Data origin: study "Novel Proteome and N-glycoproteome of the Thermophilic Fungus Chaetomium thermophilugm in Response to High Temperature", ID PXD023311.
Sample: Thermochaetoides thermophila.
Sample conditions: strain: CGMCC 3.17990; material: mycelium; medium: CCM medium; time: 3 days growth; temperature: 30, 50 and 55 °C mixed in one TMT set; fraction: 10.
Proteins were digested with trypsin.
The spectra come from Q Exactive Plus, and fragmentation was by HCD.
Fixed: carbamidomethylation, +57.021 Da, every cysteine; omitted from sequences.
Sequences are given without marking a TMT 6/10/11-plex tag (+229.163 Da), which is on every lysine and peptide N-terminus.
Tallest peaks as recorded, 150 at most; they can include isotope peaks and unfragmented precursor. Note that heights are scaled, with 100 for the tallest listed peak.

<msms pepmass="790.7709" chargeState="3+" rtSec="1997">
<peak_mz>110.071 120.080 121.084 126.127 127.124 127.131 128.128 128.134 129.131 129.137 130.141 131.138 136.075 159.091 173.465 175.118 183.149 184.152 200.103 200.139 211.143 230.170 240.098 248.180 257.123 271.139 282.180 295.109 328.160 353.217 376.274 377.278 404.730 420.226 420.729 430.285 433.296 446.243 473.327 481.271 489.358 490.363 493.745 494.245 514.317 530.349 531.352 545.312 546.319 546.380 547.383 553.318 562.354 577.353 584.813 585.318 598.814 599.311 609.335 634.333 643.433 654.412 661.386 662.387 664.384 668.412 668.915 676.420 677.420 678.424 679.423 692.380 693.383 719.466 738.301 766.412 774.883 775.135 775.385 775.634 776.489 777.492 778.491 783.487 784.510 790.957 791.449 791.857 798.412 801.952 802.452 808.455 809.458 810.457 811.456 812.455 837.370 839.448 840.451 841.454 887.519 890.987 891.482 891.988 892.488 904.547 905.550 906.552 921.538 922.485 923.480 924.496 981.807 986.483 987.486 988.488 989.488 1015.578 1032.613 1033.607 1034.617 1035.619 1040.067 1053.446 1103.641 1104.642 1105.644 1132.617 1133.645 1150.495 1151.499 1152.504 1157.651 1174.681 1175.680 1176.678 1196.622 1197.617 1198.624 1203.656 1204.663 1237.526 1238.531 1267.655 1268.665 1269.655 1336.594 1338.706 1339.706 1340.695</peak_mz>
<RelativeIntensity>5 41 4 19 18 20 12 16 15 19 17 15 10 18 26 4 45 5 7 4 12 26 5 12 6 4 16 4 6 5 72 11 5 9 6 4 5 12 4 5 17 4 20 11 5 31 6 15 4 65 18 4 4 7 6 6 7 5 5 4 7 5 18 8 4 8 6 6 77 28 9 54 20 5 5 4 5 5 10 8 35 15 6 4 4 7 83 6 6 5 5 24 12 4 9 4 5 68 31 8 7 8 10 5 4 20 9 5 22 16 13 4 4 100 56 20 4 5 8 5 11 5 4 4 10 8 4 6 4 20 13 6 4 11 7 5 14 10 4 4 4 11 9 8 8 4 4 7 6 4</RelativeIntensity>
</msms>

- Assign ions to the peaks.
  376.274	y1 +K
489.358	y2 +I
546.380	y3 +G
677.420	y4 +M
776.489	y5 +V
904.547	y6 +Q
1032.613	y7 +Q
1103.641	y8 +A
1174.681	y9 +A
609.335	y14^3
446.243	b2 +TD
545.312	b3 +V
692.380	b4 +F
839.448	b5 +F
986.483	b6 +M[Oxidation]
1196.622	b8 +PI
1267.655	b9 +A
887.519	y6-17
1015.578	y7-17
1157.651	y9-17
922.485	b6-64
1132.617	b8-64
1203.656	b9-64
664.384	a4
811.456	a5
183.149	internal PI-28
200.103	internal AQ
211.143	internal PI
257.123	internal QQ
271.139	internal AAQ
282.180	internal PIA
295.109	internal FM[Oxidation]
328.160	internal AQQ
353.217	internal PIAA
120.080	imm. F
230.170	cleaved tag
126.127	reporter ion
127.124	reporter ion
127.131	reporter ion
128.128	reporter ion
128.134	reporter ion
129.131	reporter ion
129.137	reporter ion
130.141	reporter ion
131.138	reporter ion
121.084	imm. F 13C
184.152	internal PI-28 13C
377.278	y1 13C
490.363	y2 13C
546.319	b3 13C
547.383	y3 13C
678.424	y4 13C
679.423	y4 13C2
693.383	b4 13C
777.492	y5 13C
778.491	y5 13C2
812.455	a5 13C
840.451	b5 13C
841.454	b5 13C2
905.550	y6 13C
906.552	y6 13C2
987.486	b6 13C
988.488	b6 13C2
989.488	b6 13C3
1033.607	y7 13C
1104.642	y8 13C
1105.644	y8 13C2
1175.680	y9 13C
1176.678	y9 13C2
1197.617	b8 13C
1198.624	b8 13C2
1204.663	b9-64 13C
1268.665	b9 13C

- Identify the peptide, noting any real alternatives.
  TDVFFM[Oxidation]PIAAQQVMGIK (high, 99%)